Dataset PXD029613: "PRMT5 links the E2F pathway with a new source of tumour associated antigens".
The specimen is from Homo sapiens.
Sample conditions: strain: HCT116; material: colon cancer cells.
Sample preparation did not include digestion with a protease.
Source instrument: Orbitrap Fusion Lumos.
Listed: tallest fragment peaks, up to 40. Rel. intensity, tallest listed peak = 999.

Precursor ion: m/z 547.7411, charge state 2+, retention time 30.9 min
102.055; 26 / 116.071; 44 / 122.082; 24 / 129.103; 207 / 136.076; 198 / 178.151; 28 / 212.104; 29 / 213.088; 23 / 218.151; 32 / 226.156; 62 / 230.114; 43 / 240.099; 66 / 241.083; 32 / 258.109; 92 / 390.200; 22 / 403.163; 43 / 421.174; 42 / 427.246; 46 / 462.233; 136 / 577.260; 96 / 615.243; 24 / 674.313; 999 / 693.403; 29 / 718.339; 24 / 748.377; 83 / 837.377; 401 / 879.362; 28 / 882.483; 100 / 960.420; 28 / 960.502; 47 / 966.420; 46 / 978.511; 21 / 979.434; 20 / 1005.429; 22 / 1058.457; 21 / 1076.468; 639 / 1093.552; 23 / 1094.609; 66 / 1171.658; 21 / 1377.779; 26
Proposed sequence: QEYPDDRTA
Posterior probability: 0.99
Modified residues: none
Monoisotopic mass: 1093.4676 Da
Mass error: +0.0 ppm
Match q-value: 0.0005
Protein's organism: Homo sapiens
Measured neutral mass: 1093.468 Da
Order taken from the database: D6-T8
Explained peaks:
- 102.055: imm E
- 136.076: imm Y
- 213.088: internal-PD
- 230.114: a2
- 240.099: b2-H2O
- 241.083: b2-NH3
- 258.109: b2
- 403.163: b3-H2O
- 421.174: b3
- 462.233: y4
- 577.260: y5
- 615.243: b5-H2O
- 674.313: y6
- 837.377: y7
- 966.420: y8
- 1005.429: b8